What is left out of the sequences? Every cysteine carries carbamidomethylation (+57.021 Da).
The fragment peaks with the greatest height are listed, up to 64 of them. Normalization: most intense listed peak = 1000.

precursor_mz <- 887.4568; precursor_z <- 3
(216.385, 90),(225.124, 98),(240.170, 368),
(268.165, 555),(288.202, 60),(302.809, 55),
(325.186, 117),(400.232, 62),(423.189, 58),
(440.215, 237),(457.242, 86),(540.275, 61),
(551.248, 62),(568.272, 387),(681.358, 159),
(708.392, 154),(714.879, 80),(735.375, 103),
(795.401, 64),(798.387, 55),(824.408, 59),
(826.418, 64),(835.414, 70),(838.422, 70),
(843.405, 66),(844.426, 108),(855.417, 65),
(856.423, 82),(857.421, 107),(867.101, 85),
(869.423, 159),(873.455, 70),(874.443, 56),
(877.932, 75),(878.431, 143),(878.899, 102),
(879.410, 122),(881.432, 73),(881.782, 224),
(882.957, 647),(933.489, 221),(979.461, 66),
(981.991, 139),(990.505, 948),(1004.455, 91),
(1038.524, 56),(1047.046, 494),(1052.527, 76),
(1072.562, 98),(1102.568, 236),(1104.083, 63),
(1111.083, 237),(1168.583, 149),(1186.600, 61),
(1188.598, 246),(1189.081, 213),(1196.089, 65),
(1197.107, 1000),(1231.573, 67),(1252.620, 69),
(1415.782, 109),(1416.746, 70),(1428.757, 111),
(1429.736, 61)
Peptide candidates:
- (+26)-LQGDQINTPHDVLVEYQQRPQR - 0.35
- none of these - 0.65
Precursor neutral mass: 2659.349 Da
Interpreted peaks: y20 2+ = 1197.107 | y16 2+ = 990.505 | y14 2+ = 882.957 | b2 = 268.165 | y17 2+ = 1047.046 | b5 = 568.272 | a2 = 240.170 | y20-NH3 2+ = 1188.598 | b4 = 440.215 | y18 2+ = 1111.083 | y18-NH3 2+ = 1102.568 | precursor-NH3 3+ = 881.782 | y15 2+ = 933.489 | b6 = 681.358 | y11 2+ = 708.392 | y19 2+ = 1168.583 | b8-H2O = 878.431 | y16-NH3 2+ = 981.991 | b8-NH3 = 879.410 | b3 = 325.186 | y11 = 1415.782 | internal-QINT = 457.242 | y21-NH3 2+ = 1252.620 | b7 = 795.401 | y3 = 400.232 | b5-NH3 = 551.248 | y9-NH3 = 1186.600 | a5 = 540.275 | b4-NH3 = 423.189 | y17-NH3 2+ = 1038.524 | y14-NH3 2+ = 874.443

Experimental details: The sample originates from Mus musculus. The digesting enzyme was trypsin. How were the ions fragmented? By HCD.